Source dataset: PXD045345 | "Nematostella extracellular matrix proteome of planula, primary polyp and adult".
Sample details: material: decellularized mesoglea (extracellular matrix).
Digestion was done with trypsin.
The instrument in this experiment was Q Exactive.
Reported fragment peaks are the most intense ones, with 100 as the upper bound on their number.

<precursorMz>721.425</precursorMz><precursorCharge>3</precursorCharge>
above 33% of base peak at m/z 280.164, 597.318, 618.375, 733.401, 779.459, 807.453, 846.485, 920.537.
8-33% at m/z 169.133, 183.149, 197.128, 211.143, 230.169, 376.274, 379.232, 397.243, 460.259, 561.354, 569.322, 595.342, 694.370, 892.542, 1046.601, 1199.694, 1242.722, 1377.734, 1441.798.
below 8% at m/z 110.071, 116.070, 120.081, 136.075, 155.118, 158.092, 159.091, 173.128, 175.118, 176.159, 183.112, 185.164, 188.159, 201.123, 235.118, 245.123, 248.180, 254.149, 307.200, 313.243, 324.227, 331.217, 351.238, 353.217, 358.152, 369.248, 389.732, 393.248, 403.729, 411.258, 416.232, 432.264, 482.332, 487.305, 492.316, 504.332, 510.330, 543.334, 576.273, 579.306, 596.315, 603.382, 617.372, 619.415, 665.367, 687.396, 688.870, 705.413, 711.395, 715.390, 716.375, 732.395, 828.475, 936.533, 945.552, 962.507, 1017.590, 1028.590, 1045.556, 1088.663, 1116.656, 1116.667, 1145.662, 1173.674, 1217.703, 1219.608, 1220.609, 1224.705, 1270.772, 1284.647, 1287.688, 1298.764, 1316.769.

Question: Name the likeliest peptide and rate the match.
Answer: [TMT6plex]-TEHPLLPVTVIN[Deamidated]GGQK[TMT6plex]
Chance of being right: 0.99

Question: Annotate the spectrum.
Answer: {"y1": 376.274, "y2": 504.332, "y3": 561.354, "y4": 618.375, "y5": 733.401, "y6": 846.485, "y7": 945.552, "y8": 1046.601, "y9": 1145.662, "y10": 1242.722, "b1": 331.217, "b2": 460.259, "b3": 597.318, "b4": 694.370, "b5": 807.453, "b6": 920.537, "b7": 1017.590, "b8": 1116.656, "b9": 1217.703, "b10": 1316.769, "y2-NH3": 487.305, "y5-NH3": 716.375, "y8-H2O": 1028.590, "y10-H2O": 1224.705, "b3-H2O": 579.306, "b9-H2O": 1199.694, "b10-H2O": 1298.764, "a2": 432.264, "a3": 569.322, "a5": 779.459, "a6": 892.542, "a8": 1088.663, "internal-PV-CO": 169.133, "internal-VT-CO": 173.128, "internal-VT-H2O": 183.112, "internal-PL-CO": 183.149, "internal-PV": 197.128, "internal-VT": 201.123, "internal-PL": 211.143, "internal-HP": 235.118, "internal-PLL": 324.227, "internal-PVTV": 397.243, "internal-LPVT": 411.258, "internal-PVTVI": 510.330, "imm H": 110.071, "tag ion": 230.169}

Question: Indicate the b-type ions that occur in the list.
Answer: b1, b2, b3, b4, b5, b6, b7, b8, b9 and b10.

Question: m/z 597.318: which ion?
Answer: m/z 597.318 is due to b3, that is, the first 3 residues (TEH), charge 1+.

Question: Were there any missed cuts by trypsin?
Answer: The peptide contains none.